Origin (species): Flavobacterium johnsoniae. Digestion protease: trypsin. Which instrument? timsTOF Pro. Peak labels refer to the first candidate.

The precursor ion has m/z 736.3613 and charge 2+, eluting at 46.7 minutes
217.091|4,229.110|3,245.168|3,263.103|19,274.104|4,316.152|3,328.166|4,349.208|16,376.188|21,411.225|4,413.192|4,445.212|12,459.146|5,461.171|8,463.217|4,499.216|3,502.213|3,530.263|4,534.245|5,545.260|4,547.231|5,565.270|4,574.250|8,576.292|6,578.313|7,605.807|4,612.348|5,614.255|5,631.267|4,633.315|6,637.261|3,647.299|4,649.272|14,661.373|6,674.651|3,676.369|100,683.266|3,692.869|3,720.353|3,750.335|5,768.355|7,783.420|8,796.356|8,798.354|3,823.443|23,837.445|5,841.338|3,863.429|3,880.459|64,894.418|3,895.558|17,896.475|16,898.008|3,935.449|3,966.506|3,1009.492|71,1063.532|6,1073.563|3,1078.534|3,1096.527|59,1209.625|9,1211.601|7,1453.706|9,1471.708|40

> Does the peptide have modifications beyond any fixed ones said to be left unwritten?
No reportable modification.

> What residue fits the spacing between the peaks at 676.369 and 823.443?
The gap amounts to 147.074; the matching residue is phenylalanine (F) at residue mass 147.068.

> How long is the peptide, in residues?
Length: 13 residues.

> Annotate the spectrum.
- b2, 263.10
- int(SEG), 274.10
- int(DLS), 316.15
- int(PMV), 328.17
- y3, 349.21
- b3, 376.19
- b4-H2O, 445.21
- b4, 463.22
- int(PMVTT), 530.26
- b5-H2O, 574.25
- b6-H2O, 631.27
- b6, 649.27
- y6, 676.37
- a7, 768.36
- b7, 796.36
- y7, 823.44
- y8-NH3, 863.43
- y8, 880.46
- y9, 1009.49
- y10-H2O, 1078.53
- y10, 1096.53
- y11, 1209.63
- parent, 1471.71

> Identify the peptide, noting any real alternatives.
FDLSEGFPMVTTK
P(correct): 0.99
Alternative assignments: -

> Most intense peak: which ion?
Peak m/z 676.369 -> y6: the last 6 residues (PMVTTK), charge 1+.

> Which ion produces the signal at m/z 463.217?
What appears at m/z 463.217 is b4, namely the first 4 residues (FDLS), charge 1+.

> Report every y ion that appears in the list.
y3, y6, y7, y8, y9, y10 and y11.

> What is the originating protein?
Thymidylate synthase (thyA, A5FJV8), residues 36 to 48.